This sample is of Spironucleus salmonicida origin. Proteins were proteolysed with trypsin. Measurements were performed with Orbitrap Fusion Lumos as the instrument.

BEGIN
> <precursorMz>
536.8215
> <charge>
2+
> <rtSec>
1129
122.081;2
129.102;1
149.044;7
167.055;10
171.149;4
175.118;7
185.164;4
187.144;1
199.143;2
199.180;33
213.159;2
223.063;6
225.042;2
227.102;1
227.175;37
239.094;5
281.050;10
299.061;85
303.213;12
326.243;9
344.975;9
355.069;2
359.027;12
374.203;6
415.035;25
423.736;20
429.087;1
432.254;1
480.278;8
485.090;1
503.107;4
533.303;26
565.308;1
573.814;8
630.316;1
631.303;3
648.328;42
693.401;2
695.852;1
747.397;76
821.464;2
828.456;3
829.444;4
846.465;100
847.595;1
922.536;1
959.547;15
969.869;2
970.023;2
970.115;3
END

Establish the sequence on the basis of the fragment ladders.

The precursor sits at m/z 536.8215 with charge 2+, so the neutral mass is 1071.628 Da.

y series, C-terminal residue first, counted from water plus a proton (19.018):
y1 175.118: +156.100 = R
y2 303.213: +128.095 = K
y3 432.254: +129.041 = E
y4 533.303: +101.049 = T
y5 648.328: +115.025 = D
y6 747.397: +99.069 = V
y7 846.465: +99.068 = V
y8 959.547: +113.082 = L/I
Difference between MH+ and the last y ion: 113.09 = L/I

We read the b series from the N-terminus, starting from a proton (1.007):
b2 227.175: +226.168 = perhaps L/I + L/I
b3 326.243: +99.068 = V

The match is the peptide ILVVDTEKR. Its calculated mass is 1071.629 Da. Caveat: nothing in these steps tells L from I.

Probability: 0.99
Labelled peaks: 171.149 is internal-VV-CO, 175.118 is y1, 185.164 is internal-LV-CO, 199.143 is internal-VV, 199.180 is a2, 213.159 is internal-LV, 227.175 is b2, 303.213 is y2, 326.243 is b3, 374.203 is y6^2, 423.736 is y7^2, 432.254 is y3, 480.278 is y8^2, 533.303 is y4, 630.316 is y5-H2O, 631.303 is y5-NH3, 648.328 is y5, 747.397 is y6, 828.456 is y7-H2O, 829.444 is y7-NH3, 846.465 is y7, 959.547 is y8